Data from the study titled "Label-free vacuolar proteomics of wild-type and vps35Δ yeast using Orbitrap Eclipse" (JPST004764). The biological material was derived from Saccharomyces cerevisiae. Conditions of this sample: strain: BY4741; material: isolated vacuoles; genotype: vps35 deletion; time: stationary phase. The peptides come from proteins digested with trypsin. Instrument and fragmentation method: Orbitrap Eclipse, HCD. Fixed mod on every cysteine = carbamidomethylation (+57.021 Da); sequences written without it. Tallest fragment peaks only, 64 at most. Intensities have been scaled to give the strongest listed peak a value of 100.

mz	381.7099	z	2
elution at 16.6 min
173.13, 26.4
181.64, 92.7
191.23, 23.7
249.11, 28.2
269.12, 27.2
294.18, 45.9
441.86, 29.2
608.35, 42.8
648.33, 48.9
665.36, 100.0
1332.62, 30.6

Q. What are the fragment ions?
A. y2 294.18, y5 608.35, y6 665.36, b3 269.12, y6-17 648.33

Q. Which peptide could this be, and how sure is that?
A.
  PGNLSFK (very strong)